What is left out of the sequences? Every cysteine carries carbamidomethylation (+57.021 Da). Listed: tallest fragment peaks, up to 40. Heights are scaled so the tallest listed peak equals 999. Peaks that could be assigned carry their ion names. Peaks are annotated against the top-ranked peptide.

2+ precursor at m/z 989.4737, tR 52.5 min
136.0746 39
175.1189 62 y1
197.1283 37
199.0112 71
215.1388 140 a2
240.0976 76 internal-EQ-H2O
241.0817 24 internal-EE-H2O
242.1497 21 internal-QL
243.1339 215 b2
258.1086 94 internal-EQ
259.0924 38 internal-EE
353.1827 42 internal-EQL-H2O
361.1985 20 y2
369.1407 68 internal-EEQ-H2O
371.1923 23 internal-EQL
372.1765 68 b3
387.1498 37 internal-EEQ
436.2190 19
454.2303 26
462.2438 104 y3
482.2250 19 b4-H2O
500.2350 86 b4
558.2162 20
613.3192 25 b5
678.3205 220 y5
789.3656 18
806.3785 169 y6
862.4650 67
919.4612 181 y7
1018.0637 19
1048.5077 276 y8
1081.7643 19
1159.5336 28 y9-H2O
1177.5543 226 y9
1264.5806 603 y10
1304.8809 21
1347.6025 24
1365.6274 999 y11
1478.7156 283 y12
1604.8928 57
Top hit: LEEQLTSEELQSETWR
Est. probability: 99%
Modifications: none | Share of listed intensity explained: 90% | Cleavages seen: 13 of 15 | Measured neutral mass: 1976.933 Da | Order taken from the database: L1-E2, S12-E13

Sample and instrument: Derived from Schistosoma mansoni. Digestion: trypsin.